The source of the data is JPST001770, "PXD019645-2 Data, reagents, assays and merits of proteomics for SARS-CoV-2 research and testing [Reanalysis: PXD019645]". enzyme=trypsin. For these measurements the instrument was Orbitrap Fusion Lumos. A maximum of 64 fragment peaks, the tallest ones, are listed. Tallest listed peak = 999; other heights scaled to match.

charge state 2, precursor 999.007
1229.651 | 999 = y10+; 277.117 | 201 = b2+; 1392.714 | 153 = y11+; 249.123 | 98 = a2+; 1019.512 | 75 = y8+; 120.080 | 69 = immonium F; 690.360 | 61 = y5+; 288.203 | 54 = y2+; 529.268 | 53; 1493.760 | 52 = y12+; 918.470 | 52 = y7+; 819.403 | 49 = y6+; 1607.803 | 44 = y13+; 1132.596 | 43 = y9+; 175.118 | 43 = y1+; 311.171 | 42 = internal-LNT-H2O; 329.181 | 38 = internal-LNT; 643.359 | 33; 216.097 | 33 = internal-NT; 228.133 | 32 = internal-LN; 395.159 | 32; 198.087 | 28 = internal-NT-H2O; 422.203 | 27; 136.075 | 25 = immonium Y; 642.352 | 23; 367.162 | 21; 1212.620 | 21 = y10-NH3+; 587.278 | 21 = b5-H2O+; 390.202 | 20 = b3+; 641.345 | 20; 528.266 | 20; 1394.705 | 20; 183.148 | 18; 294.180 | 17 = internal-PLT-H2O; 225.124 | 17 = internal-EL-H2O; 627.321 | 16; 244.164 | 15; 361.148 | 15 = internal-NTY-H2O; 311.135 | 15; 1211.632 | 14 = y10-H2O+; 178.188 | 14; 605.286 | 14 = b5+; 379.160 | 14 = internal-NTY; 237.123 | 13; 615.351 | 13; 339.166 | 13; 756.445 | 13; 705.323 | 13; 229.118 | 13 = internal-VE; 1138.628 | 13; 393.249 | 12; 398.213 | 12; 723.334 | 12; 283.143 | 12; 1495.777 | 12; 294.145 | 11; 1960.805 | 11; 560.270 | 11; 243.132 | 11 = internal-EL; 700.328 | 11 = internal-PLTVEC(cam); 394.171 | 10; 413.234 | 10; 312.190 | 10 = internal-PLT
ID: FELNTYPLTVEC(cam)LELR
Estimated confidence: 0.99
Calculated monoisotopic mass: 1995.9976 Da | Explained intensity: 82% | Cleavages seen: 12 of 15 | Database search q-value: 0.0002 | Order not shown by the fragments: F1-E2, C12-E14